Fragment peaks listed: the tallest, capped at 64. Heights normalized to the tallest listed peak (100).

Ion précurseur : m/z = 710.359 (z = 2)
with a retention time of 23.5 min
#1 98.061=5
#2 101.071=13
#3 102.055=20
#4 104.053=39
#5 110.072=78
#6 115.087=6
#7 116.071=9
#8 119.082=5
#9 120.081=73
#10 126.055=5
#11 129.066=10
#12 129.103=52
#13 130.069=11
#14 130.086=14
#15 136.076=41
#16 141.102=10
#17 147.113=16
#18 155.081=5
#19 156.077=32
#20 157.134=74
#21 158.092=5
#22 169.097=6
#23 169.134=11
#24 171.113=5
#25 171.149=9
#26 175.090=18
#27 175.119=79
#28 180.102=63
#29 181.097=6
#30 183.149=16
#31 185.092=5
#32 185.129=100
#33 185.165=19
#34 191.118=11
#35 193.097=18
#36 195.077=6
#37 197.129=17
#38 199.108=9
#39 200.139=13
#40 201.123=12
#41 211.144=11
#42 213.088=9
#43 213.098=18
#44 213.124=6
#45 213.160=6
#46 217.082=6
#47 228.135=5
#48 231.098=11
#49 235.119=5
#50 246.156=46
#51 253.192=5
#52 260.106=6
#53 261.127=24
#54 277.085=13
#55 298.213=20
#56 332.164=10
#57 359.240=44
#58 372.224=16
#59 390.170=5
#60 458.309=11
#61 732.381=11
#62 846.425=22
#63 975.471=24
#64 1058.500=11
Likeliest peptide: LAIM[Oxidation]ENC[Carbamidomethyl]NVLAR - high
PTMs: oxidation on M4 and carbamidomethylation on C7; Formula: C58H102N18O19S2; Calculated monoisotopic mass: 1418.7010 Da; Matched intensity: 40%; Bonds covered: 9 of 11
Peak labels: y1 +R 175.119; y2 +A 246.156; y3 +L 359.240; y4 +V 458.309; y6 +C[Carbamidomethyl]N 732.381; y7 +N 846.425; y8 +E 975.471; b2 +LA 185.129; b3 +I 298.213; y1-NH3 158.092; y9-CH4SO 1058.500; a2 157.134; internal AIM[Oxidation] 332.164; internal IM[Oxidation]E 390.170; imm. E 102.055; imm. M 104.053

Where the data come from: For digestion, trypsin was used. Precursors were fragmented using HCD; instrument: Q Exactive.